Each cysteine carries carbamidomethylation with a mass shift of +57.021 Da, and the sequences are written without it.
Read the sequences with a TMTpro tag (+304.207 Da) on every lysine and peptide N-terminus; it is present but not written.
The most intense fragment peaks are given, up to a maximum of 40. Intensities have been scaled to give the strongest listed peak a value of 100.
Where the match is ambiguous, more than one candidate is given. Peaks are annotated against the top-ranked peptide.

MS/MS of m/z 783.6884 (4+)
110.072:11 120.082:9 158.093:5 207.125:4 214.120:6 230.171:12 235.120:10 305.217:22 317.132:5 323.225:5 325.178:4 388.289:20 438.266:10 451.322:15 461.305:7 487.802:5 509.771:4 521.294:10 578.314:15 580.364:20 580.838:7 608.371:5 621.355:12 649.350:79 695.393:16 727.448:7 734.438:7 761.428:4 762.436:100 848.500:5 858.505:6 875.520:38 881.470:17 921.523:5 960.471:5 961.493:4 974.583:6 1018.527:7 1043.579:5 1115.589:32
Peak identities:
ion	m/z
H immonium	110.072
F immonium	120.082
int(PH-CO)	207.125
int(VN)	214.120
int(PH)	235.120
intact tag	305.217
int(NAM)	317.132
y1	451.322
y5++	509.771
b2	521.294
b3	578.314
y2	580.364
a4	621.355
b4	649.350
y3	695.393
int(FFK)	727.448
a5	734.438
b5	762.436
b6	875.520
y4	881.470
y9++	921.523
b7	974.583
y5	1018.527
y6	1115.589
Interpretation: TDGALLVNAMFFKPHWDEK (confidence 99%)
Modified residues: only the fixed ones
Chemical formula: C127[13C]21H226N28[15N]6O37S
Precursor error: +4.8 ppm
Share of listed intensity explained: 81%
Cleavages seen: 13 of 18
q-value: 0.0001
Protein match: Serpin H1 (Serpinh1, P19324)
Residues: 194-212
Protein's organism: Mus musculus
Neutral mass: 3130.724 Da
Order not fixed by the main ion series: T1-D2, N8-M10, F11-K13

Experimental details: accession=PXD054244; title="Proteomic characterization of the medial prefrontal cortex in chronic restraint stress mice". The sample was obtained from Mus musculus. Enzyme used for proteolysis: trypsin. Instrument = Orbitrap Fusion Lumos.